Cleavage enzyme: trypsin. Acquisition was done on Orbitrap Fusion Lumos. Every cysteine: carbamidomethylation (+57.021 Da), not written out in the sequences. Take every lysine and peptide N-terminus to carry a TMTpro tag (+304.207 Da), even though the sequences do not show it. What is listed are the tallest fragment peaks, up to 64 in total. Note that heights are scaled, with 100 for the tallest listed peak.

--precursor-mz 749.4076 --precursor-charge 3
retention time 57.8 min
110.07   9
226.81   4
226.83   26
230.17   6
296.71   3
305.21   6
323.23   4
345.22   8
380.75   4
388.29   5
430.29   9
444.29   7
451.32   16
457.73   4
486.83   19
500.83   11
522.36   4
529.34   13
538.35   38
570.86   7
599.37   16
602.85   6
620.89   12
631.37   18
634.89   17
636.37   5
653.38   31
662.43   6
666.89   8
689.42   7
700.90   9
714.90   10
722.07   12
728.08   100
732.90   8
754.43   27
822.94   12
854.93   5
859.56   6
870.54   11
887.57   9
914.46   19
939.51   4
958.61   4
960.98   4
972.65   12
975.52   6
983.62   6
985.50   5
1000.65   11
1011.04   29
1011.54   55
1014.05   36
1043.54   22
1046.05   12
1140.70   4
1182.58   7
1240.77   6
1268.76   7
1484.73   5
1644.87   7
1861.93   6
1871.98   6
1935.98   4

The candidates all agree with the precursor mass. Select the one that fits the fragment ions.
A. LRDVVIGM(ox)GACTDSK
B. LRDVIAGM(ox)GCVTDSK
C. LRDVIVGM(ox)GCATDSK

A, i.e. LRDVVIGM(ox)GACTDSK.

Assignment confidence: near certain
Peak annotations: {"tag ion": 305.21, "b3++": 345.22, "b5++": 444.29, "y1": 451.32, "y5++": 457.73, "b6++": 500.83, "b7++": 529.34, "y2": 538.35, "b8++": 602.85, "b9++": 631.37, "y3": 653.38, "b10++": 666.89, "b3": 689.42, "parent-CH4SO+++": 728.08, "y4": 754.43, "b13++": 854.93, "b5-NH3": 870.54, "b5": 887.57, "y5": 914.46, "a6": 972.65, "b6-NH3": 983.62, "y6": 985.50, "b6": 1000.65, "b8-CH4SO": 1140.70, "y9-CH4SO": 1182.58, "b10-CH4SO": 1268.76, "b13-CH4SO": 1644.87}